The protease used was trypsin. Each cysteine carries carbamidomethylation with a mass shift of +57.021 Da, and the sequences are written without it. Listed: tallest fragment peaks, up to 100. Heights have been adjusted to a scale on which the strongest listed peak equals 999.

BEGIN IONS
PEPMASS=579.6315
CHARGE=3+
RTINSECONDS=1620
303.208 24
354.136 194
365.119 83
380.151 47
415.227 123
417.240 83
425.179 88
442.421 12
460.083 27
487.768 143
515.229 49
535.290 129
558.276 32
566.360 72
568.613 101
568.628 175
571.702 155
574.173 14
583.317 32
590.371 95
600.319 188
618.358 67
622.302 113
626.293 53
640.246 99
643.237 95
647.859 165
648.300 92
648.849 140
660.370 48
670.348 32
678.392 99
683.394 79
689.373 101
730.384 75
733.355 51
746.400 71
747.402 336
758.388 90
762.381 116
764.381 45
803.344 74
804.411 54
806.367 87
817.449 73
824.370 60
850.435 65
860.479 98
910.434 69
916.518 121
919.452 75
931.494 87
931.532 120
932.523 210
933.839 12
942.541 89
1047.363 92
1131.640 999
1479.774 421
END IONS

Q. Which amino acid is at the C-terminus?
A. Arginine, written R.

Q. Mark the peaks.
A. 303.208 y2; 354.136 b3-H2O; 415.227 y3-NH3; 425.179 b4-H2O; 647.859 y11++; 660.370 y5; 730.384 y6-NH3; 747.402 y6; 804.411 y14++; 806.367 b7; 860.479 y7; 931.532 y8; 1131.640 y10; 1479.774 y13

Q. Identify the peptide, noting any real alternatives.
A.
#1 EQNAYSIALSEVEKR: 0.99

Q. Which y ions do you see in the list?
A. y2, y5, y6, y7, y8, y10, y11, y13 and y14.

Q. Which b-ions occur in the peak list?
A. b7.

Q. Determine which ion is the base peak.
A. m/z 1131.640 is y10: the last 10 residues (SIALSEVEKR), charge 1+.